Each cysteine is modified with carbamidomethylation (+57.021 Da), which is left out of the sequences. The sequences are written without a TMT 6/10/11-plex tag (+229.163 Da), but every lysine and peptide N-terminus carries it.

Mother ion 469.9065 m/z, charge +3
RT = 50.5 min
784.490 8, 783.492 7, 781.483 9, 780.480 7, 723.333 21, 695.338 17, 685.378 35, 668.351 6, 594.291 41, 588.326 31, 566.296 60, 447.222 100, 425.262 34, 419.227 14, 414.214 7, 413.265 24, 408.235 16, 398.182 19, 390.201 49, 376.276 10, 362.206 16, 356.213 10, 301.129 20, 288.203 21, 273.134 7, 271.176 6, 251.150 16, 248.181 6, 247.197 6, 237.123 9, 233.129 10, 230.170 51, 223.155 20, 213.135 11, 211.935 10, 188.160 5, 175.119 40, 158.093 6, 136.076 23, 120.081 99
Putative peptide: CGFEPYHIR
Assignment confidence: 99%
Alternative assignments: -
Elemental formula: C61[13C]4H95N16[15N]O16S | Precursor error: +0.6 ppm | Explained intensity: 87% | Bond coverage: 8 of 8 | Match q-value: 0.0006 | Neutral mass: 1406.698 Da | Residues whose order the peaks leave open: none
Peak assignments:
immonium F: 120.081
immonium Y: 136.076
y1-NH3: 158.093
y1: 175.119
y3^2: 213.135
int HI-CO: 223.155
intact tag: 230.170
int HI: 251.150
y2-NH3: 271.176
int YH-CO: 273.134
y2: 288.203
int YH: 301.129
a1: 362.206
b1: 390.201
int PYH: 398.182
y3-NH3: 408.235
int YHI: 414.214
a2: 419.227
y3: 425.262
b2: 447.222
a3: 566.296
y4: 588.326
b3: 594.291
y5-NH3: 668.351
y5: 685.378
a4: 695.338
b4: 723.333

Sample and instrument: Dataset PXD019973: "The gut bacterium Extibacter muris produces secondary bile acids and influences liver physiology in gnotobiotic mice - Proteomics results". Sample: Mus musculus. Conditions of this sample: material: liver. Proteolysis: trypsin. Acquisition instrument: Q Exactive HF.